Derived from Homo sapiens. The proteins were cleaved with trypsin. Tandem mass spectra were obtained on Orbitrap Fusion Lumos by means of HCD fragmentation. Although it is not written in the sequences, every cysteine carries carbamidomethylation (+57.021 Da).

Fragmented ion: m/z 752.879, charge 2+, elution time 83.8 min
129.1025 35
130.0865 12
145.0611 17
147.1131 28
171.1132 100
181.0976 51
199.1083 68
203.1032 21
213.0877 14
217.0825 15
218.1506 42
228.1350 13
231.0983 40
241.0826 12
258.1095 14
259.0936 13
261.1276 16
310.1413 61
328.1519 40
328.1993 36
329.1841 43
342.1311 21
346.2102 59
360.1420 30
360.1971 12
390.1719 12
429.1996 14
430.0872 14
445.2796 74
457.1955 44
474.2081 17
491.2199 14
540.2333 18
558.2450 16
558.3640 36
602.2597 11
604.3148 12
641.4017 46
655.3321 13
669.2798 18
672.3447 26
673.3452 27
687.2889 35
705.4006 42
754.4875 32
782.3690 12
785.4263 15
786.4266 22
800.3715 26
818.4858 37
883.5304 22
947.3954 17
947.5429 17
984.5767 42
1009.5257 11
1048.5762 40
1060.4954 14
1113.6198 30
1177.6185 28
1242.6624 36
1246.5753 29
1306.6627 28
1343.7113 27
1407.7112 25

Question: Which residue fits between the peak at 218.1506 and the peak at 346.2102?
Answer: The observed gap, 128.0596, agrees with the residue mass of glutamine (Q), 128.0586.

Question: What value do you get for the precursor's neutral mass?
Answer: By the relation M = (m/z − 1.00728) × 2, M is 1503.743 Da.

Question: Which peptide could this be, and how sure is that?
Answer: PTEETEIM[+15.9949]IVQAK (almost certain)

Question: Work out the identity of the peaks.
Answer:
y1-H2O+ 129.1025
y1-NH3+ 130.0865
y1+ 147.1131
a2+ 171.1132
b2-H2O+ 181.0976
b2+ 199.1083
int TE-CO 203.1032
int TE-H2O 213.0877
y2+ 218.1506
int VQ 228.1350
int TE 231.0983
int EE-H2O 241.0826
int EE 259.0936
int IM[+15.9949] 261.1276
b3-H2O+ 310.1413
b3+ 328.1519
y3-H2O+ 328.1993
y3-NH3+ 329.1841
int TEE-H2O 342.1311
y3+ 346.2102
int TEE 360.1420
int M[+15.9949]IV 360.1971
int EIM[+15.9949] 390.1719
a4+ 429.1996
y4+ 445.2796
b4+ 457.1955
int TEIM[+15.9949] 491.2199
b5-H2O+ 540.2333
b5+ 558.2450
y5+ 558.3640
y6-CH4SO+ 641.4017
b6-H2O+ 669.2798
b6+ 687.2889
y6+ 705.4006
y7-CH4SO+ 754.4875
b7+ 800.3715
y7+ 818.4858
y8-CH4SO+ 883.5304
y9-CH4SO+ 984.5767
y9+ 1048.5762
b9+ 1060.4954
y10-CH4SO+ 1113.6198
y10+ 1177.6185
y11-CH4SO+ 1242.6624
y11+ 1306.6627
y12-CH4SO+ 1343.7113
y12+ 1407.7112

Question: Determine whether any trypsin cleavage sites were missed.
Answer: Missed sites: 0.

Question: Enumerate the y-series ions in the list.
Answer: y1, y2, y3, y4, y5, y6, y7, y9, y10, y11 and y12.